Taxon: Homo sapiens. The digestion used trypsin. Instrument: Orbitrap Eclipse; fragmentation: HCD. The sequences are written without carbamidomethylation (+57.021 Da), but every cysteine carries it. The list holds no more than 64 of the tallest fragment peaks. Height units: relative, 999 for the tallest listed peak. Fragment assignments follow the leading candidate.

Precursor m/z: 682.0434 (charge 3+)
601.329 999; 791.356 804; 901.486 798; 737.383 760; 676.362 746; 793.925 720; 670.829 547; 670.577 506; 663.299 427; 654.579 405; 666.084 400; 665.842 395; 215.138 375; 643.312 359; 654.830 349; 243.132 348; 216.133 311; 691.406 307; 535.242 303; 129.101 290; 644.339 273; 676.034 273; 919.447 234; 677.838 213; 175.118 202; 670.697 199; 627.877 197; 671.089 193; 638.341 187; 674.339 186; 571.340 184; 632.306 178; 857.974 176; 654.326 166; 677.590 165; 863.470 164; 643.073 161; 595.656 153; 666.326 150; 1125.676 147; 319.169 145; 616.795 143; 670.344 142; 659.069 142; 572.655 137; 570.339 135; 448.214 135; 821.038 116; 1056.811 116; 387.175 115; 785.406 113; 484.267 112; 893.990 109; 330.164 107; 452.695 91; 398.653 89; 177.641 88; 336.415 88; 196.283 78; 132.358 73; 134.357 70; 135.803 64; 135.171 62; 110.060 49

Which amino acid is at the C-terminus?
Arginine (R).

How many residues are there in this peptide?
It has 18 residues.

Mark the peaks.
ion	m/z
y1 +R	175.118
y3 +SG	319.169
y4 +E	448.214
y5 +S	535.242
y6 +Q	663.299
y7 +Q	791.356
y8 +K	919.447
y11(2+) +NQA	616.795
y13(2+) +LK	737.383
y14(2+) +L	793.925
y15(2+) +K	857.974
y16(2+) +S	901.486
y16(3+)	601.329
y17(3+) +E	644.339
b2 +LE	243.132
b3 +S	330.164
b5 +KL	571.340
b12(2+)	691.406
b15(2+) +QSE	863.470
y7-H2O(2+)	387.175
y14-NH3(2+)	785.406
a2	215.138
precursor-H2O(3+)	676.034
precursor-NH3(3+)	676.362
internal SK	216.133

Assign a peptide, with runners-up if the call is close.
LESKLLKNQAKQQSESGR
Confidence: near certain, 99%
Also possible: none close